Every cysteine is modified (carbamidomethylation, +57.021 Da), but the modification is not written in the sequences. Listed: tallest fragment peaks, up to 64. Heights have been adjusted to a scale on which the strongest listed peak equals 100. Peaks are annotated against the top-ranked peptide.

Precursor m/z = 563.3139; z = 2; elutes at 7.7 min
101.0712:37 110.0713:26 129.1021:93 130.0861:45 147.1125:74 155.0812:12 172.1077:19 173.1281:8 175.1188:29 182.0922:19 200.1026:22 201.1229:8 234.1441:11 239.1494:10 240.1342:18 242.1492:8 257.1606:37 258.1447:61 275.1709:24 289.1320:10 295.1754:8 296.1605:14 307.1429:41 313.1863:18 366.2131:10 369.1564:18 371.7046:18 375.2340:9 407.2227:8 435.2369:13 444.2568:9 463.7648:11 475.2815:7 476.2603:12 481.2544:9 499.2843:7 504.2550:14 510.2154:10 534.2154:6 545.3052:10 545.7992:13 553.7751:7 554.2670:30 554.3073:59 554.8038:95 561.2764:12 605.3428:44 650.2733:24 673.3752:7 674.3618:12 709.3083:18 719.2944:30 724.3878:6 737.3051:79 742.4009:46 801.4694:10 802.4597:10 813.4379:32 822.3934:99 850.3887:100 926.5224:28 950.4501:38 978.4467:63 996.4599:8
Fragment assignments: 147.1125 y1, 307.1429 y2, 435.2369 y3, 605.3428 y5, 742.4009 y6, 371.7046 y6++, 813.4379 y7, 407.2227 y7++, 926.5224 y8, 463.7648 y8++, 499.2843 y9++, 200.1026 b2, 313.1863 b3, 129.1021 y1-H2O, 130.0861 y1-NH3, 289.1320 y2-H2O, 182.0922 b2-H2O, 295.1754 b3-H2O, 296.1605 b3-NH3, 366.2131 b4-H2O, 504.2550 b5-NH3, 561.2764 b6-NH3, 673.3752 b7-H2O, 674.3618 b7-NH3, 801.4694 b8-H2O, 802.4597 b8-NH3, 481.2544 b9-H2O++, 101.0712 a1, 172.1077 a2, 554.3073 precursor-H2O++, 554.8038 precursor-NH3++, 110.0713 H immonium
Top candidate: QALAHGLKCK
Conf.: almost certain, 99%
Mods: only the fixed ones; Chemical formula: C48H84N16O13S; Calculated monoisotopic mass: 1124.6124 Da; Precursor mass error: +0.7 ppm; Cleavages seen: 8 of 9; Source protein: Aconitate hydratase, mitochondrial (ACO2, Q99798); Residues: 402-411; Taxon: Homo sapiens

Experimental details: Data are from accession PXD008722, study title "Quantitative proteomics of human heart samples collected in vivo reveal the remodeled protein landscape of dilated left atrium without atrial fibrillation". Species of origin: Homo sapiens. Conditions of this sample: material: right atrium biopsy; clinical group: mitral valve regurgitation; fraction: 9. The protease here was trypsin. Instrument used: Q Exactive. Fragmentation used: HCD.